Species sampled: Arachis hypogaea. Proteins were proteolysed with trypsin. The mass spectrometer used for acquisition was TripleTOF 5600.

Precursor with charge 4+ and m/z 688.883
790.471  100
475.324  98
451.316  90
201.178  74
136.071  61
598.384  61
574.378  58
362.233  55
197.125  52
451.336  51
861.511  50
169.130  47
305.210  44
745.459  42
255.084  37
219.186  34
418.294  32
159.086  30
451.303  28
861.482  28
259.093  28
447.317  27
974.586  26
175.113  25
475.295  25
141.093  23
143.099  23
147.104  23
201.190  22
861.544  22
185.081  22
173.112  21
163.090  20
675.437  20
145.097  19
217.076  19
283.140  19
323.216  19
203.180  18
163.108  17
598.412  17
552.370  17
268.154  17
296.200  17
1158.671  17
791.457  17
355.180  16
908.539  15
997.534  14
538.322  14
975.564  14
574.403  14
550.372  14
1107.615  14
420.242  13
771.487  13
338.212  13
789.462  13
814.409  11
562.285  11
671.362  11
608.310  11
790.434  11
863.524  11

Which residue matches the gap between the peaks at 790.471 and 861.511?
The residue matching the gap of 71.040 is alanine (A), residue mass 71.037.

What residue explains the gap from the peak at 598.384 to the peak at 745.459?
The gap amounts to 147.075; the matching residue is phenylalanine (F) at residue mass 147.068.

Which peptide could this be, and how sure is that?
(+304.21)-GIVTDAITTPVVNTSAYFFK(+304.21) 99%

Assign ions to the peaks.
296.200 int(PVV), 362.233 b1, 447.317 a2, 451.316 y1, 475.324 b2, 574.378 b3, 598.384 y2, 675.437 b4, 745.459 y3, 790.471 b5, 861.511 b6, 974.586 b7, 1158.671 b9-H2O

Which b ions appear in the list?
b1, b2, b3, b4, b5, b6 and b7.